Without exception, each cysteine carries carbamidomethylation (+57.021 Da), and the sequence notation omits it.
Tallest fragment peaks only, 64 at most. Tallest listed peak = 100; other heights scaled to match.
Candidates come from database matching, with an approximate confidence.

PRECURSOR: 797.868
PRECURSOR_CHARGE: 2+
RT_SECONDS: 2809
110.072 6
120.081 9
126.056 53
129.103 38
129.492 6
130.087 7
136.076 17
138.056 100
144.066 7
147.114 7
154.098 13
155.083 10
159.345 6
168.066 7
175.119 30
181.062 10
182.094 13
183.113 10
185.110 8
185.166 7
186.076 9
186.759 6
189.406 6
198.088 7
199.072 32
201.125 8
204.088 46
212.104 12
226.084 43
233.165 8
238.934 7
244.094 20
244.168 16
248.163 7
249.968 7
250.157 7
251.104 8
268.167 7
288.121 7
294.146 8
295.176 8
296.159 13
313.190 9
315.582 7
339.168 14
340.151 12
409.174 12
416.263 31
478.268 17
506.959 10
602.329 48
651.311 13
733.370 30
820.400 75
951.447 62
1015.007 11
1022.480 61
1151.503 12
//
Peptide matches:
1. QDLSEAMSMGELQR [firm]
Modifications: none; Calculated mass: 1593.7127 Da; Protein: ADP-ribosylation factor-like protein 10 (ARL10, Q8N8L6); Measured neutral mass: 1593.721 Da
Assignments: 175.119 (y1), 183.113 (LS-H2O internal), 201.125 (LS internal), 226.084 (b2-H2O), 244.094 (b2), 288.121 (SEA internal), 339.168 (b3-H2O), 340.151 (b3-NH3), 416.263 (y3), 602.329 (y5), 733.370 (y6), 820.400 (y7), 951.447 (y8), 1022.480 (y9)

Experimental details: Organism(s): Homo sapiens. The proteins underwent trypsin digestion. Precursors were fragmented using HCD.